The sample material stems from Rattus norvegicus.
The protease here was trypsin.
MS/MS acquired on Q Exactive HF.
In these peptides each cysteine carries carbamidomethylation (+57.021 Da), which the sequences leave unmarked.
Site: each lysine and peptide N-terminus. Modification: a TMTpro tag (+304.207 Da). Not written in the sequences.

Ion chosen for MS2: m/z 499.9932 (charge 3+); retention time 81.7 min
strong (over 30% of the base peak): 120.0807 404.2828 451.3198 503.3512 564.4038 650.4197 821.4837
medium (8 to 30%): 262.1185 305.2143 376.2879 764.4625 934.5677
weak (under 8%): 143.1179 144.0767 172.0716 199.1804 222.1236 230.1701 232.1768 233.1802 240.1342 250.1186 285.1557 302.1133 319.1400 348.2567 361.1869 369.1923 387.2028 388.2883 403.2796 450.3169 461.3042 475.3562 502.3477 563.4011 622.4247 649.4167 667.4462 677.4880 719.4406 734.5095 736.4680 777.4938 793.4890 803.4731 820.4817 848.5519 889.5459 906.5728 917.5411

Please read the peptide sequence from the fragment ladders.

The precursor's neutral mass is 1496.958 Da, given m/z 499.9932 and charge 3+.

The y ions, taken from the C-terminus, build up from water plus a proton (19.018):
y1 451.3198: +432.3020 = K(+304.21)
y2 564.4038: +113.0840 = L/I
y3 677.4880: +113.0842 = L/I
y4 734.5095: +57.0215 = G
y5 848.5519: +114.0424 = N
From the end of the y ladder to the whole peptide (MH+): 649.41 = a gap of unknown composition

Starting from a proton (1.007), the b series reads from the N-terminus:
b1 404.2828: +403.2755 = V with the terminal +304.21
b2 503.3512: +99.0684 = V
b3 650.4197: +147.0685 = F
b4 764.4625: +114.0428 = N
b5 821.4837: +57.0212 = G
b6 934.5677: +113.0840 = L/I
Gap between the last b ion and the whole peptide (MH+, less water): 545.39 = a mass that would fit K(+304.21) + L/I

Assigned peptide VVFNGLLK, theoretical mass 1496.958 Da. The mass differences alone cannot distinguish L from I.

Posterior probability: 99%
Peak identities:
451.3198 y1
564.4038 y2
677.4880 y3
734.5095 y4
848.5519 y5
404.2828 b1
503.3512 b2
650.4197 b3
764.4625 b4
821.4837 b5
934.5677 b6
803.4731 b5-H2O
917.5411 b6-NH3
376.2879 a1
475.3562 a2
622.4247 a3
736.4680 a4
793.4890 a5
906.5728 a6
144.0767 NG-CO internal
172.0716 NG internal
262.1185 FN internal
285.1557 NGL internal
319.1400 FNG internal
361.1869 VFN internal
120.0807 imm. F
305.2143 whole tag